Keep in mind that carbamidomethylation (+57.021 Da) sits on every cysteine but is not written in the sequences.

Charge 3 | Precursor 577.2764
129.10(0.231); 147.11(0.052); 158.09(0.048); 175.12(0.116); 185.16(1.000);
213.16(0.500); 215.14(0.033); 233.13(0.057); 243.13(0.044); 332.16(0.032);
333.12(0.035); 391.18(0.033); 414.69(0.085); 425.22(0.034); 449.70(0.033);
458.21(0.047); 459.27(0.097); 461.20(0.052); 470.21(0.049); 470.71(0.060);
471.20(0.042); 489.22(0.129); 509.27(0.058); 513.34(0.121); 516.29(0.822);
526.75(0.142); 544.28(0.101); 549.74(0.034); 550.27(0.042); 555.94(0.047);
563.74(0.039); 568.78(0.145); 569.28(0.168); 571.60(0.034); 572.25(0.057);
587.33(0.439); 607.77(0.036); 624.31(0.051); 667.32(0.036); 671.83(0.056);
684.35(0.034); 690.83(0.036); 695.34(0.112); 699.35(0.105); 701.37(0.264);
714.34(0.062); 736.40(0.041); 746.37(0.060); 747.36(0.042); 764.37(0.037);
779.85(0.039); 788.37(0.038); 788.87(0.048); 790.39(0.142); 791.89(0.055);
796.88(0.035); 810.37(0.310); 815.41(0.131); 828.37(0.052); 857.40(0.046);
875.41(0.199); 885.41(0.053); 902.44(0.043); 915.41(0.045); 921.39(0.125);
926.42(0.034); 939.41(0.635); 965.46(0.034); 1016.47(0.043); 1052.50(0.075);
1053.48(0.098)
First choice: M(+15.99)GQRPQNSNNAGGNLR, probability 0.99
Modified residues: oxidation on M1 | Intensity explained: 40% | Bonds covered: 11 of 15 | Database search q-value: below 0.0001 | Precursor neutral mass: 1728.807 Da
Identified fragments:
- 158.09: y1-NH3
- 175.12: y1
- 333.12: b3
- 414.69: b7++
- 425.22: b4-CH4SO
- 449.70: b8-NH3++
- 458.21: b8++
- 459.27: y4
- 489.22: b4
- 516.29: y5
- 555.94: parent-CH4SO+++
- 563.74: b10-NH3++
- 571.60: parent-NH3+++
- 572.25: b10++
- 587.33: y6
- 607.77: b11++
- 684.35: y7-NH3
- 690.83: y13-NH3++
- 699.35: y13++
- 701.37: y7
- 714.34: b6
- 791.89: y15++
- 810.37: b7-H2O
- 815.41: y8
- 828.37: b7
- 885.41: y9-NH3
- 902.44: y9
- 915.41: b8
- 965.46: b9-CH4SO
- 1016.47: y10

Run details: The material is from Nasonia vitripennis. The digestion used trypsin. Instrument = Q Exactive HF.